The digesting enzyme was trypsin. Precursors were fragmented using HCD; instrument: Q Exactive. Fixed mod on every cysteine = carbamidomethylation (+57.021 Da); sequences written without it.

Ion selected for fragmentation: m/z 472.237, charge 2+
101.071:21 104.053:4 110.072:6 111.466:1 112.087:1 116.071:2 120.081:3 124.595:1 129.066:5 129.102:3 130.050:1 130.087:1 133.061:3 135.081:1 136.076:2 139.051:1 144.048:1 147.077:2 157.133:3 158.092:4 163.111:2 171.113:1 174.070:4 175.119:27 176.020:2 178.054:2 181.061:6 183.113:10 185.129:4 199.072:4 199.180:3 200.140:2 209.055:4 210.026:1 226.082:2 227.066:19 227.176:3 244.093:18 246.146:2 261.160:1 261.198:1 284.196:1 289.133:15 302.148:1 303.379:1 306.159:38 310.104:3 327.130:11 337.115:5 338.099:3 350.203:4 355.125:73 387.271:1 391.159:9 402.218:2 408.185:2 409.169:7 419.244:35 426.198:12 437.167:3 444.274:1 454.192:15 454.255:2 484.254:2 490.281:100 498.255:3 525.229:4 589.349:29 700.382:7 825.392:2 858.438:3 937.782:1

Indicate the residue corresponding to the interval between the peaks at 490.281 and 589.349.
Gap of 99.068 observed, consistent with residue mass 99.068 for valine (V).

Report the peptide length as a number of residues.
A total of 8 residues.

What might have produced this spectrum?
[Gln->pyro-Glu]-QDQVAIMR (confidence 0.99)

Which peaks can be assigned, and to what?
175.12 y1
306.16 y2
419.24 y3
490.28 y4
589.35 y5
227.07 b2
355.13 b3
454.19 b4
525.23 b5
158.09 y1-NH3
289.13 y2-NH3
402.22 y3-NH3
700.38 y6-NH3
209.06 b2-H2O
337.12 b3-H2O
338.10 b3-NH3
437.17 b4-NH3
199.07 a2
327.13 a3
426.20 a4
157.13 int AI-CO
171.11 int VA
185.13 int AI
244.09 int DQ
284.20 int VAI
101.07 Imm-Q
104.05 Imm-M
112.09 Imm-R-NH3

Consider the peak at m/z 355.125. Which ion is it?
At m/z 355.125: b3, corresponding to the first 3 residues (QDQ), charge 1+.

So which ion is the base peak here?
Ion: y4. m/z: 490.281. Corresponds to the last 4 residues (AIMR), charge 1+.

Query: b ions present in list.
b2, b3, b4 and b5.

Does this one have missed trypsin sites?
No site was missed.